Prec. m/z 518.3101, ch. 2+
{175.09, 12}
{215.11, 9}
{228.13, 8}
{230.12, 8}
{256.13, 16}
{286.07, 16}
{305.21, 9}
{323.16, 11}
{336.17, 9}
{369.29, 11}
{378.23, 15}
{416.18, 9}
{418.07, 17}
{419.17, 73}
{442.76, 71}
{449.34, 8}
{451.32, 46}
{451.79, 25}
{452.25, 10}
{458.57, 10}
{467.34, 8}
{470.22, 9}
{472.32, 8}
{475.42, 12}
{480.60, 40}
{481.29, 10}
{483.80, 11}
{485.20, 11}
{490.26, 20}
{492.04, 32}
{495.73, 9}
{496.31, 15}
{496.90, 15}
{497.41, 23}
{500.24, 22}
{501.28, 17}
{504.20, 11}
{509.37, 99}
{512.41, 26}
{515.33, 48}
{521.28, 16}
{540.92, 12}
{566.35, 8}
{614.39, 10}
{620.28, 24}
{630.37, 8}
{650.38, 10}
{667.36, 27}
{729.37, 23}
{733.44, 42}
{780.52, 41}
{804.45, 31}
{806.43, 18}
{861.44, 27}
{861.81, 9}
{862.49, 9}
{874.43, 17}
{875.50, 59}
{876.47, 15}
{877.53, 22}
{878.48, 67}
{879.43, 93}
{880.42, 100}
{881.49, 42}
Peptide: (tmtpro)-TDVIAGR [0.50]; else (tmtpro)-TDVLAGR [0.50]
Mass alone cannot separate the I and L versions.
Observed mass: 1034.606 Da
Peaks accounted for for the first candidate: y1 175.09; y4 416.18; y5 515.33; y6 630.37; b2 521.28; b3 620.28; b4 733.44; b5 804.45; b6 861.44; y2-17 215.11; a1 378.23; precursor-18^2+ 509.37

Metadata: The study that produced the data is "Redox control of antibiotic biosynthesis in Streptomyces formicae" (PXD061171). Species: Streptomyces formicae. Conditions of this sample: material: whole-cell biomass; medium: SFM agar; time: 5 days growth. Digestion protease: trypsin. Peptides were fragmented with CID and the spectra were recorded on Orbitrap Eclipse. Low-resolution MS/MS; allow 0.5 m/z on fragment masses.